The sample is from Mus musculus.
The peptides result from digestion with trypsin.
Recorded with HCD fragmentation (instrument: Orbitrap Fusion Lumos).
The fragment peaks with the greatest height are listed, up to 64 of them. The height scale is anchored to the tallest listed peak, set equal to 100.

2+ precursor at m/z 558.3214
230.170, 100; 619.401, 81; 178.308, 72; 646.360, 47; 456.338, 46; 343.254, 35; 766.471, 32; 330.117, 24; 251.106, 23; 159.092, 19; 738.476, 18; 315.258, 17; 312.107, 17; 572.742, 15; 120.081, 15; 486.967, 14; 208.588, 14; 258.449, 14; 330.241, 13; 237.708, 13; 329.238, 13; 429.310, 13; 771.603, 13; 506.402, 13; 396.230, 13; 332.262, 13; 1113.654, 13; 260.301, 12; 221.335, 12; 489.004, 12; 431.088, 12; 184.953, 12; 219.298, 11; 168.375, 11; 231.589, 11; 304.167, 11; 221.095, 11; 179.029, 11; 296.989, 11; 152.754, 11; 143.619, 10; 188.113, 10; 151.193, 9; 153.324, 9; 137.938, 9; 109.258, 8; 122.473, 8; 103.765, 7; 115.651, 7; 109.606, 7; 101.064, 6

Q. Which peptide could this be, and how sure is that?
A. [TMT6plex]-IIYFVTM
ID confidence: probable, 95%

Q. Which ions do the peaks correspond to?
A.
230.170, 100 cleaved tag; 619.401, 81 b3; 178.308, 72 ?; 646.360, 47 ?; 456.338, 46 b2; 343.254, 35 b1; 766.471, 32 b4; 330.117, 24 ?; 251.106, 23 y2; 159.092, 19 ?; 738.476, 18 a4; 315.258, 17 a1; 312.107, 17 ?; 572.742, 15 ?; 120.081, 15 F immonium; 486.967, 14 ?; 208.588, 14 ?; 258.449, 14 ?; 330.241, 13 ?; 237.708, 13 ?; 329.238, 13 ?; 429.310, 13 ?; 771.603, 13 ?; 506.402, 13 ?; 396.230, 13 ?; 332.262, 13 ?; 1113.654, 13 ?; 260.301, 12 ?; 221.335, 12 ?; 489.004, 12 ?; 431.088, 12 ?; 184.953, 12 ?; 219.298, 11 ?; 168.375, 11 ?; 231.589, 11 ?; 304.167, 11 ?; 221.095, 11 ?; 179.029, 11 ?; 296.989, 11 ?; 152.754, 11 ?; 143.619, 10 ?; 188.113, 10 ?; 151.193, 9 ?; 153.324, 9 ?; 137.938, 9 ?; 109.258, 8 ?; 122.473, 8 ?; 103.765, 7 ?; 115.651, 7 ?; 109.606, 7 ?; 101.064, 6 ?